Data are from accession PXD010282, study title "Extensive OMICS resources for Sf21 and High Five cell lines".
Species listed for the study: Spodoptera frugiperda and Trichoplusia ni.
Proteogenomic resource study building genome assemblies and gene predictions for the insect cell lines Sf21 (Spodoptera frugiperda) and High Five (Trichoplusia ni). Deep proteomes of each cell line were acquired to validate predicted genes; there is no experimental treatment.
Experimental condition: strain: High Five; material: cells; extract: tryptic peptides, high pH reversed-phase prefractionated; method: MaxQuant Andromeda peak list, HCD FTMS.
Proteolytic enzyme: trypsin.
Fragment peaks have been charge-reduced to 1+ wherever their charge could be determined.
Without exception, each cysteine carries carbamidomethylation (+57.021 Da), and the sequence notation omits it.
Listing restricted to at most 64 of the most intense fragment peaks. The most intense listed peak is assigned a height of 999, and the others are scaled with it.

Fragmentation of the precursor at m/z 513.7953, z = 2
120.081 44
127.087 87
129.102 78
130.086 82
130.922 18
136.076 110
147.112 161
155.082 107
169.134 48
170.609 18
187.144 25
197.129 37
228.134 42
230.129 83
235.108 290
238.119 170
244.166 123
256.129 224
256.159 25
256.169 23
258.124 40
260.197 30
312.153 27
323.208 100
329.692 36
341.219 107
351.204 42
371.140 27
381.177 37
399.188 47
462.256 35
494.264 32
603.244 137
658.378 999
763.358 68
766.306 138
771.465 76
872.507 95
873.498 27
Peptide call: GPTIPVDSIK
ID confidence: 99%
Next best: none
Mods: none
Molecular formula: C46H79N11O15
Calculated mass: 1025.5757 Da
Precursor mass error: +0.3 ppm
Share of listed intensity explained: 62%
Backbone bonds with an ion: 6 of 9
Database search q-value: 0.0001
Fragment matches: 147.112 (y1 +K) | 260.197 (y2 +I) | 462.256 (y4 +DS) | 658.378 (y6 +PV) | 329.692 (y6^2+) | 771.465 (y7 +I) | 872.507 (y8 +T) | 155.082 (b2 +GP) | 256.129 (b3 +T) | 129.102 (y1-H2O) | 130.086 (y1-NH3) | 238.119 (b3-H2O) | 351.204 (b4-H2O) | 127.087 (a2) | 228.134 (a3) | 169.134 (PV-CO internal) | 197.129 (PV internal) | 312.153 (PVD internal) | 399.188 (PVDS internal)